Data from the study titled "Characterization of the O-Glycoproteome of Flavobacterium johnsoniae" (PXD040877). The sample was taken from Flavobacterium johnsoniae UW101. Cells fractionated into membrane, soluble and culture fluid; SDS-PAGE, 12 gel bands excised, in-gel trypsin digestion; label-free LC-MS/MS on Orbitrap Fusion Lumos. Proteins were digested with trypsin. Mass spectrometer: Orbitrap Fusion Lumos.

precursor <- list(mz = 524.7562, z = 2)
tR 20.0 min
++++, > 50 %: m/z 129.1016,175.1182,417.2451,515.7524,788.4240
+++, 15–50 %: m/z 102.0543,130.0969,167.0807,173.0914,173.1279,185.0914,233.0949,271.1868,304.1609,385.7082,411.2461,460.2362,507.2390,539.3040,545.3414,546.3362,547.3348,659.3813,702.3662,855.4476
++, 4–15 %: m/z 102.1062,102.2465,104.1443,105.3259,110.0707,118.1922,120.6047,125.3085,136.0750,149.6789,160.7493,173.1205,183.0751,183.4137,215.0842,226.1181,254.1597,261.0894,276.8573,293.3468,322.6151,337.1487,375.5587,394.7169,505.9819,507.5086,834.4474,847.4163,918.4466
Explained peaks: 175.1182 [y1]; 304.1609 [y2]; 417.2451 [y3]; 545.3414 [y4]; 659.3813 [y5]; 788.4240 [y6]; 394.7169 [y6++]; 460.2362 [y7++]; 261.0894 [b2]; 385.7082 [y6-H2O++]; 102.0543 [a1]; 233.0949 [a2]; 515.7524 [parent-H2O++]
Suggested sequence: EMENKIER, 0.99
Monoisotopic mass: 1047.5019 Da; Explained intensity: 44%; Cleavages seen: 7 of 7; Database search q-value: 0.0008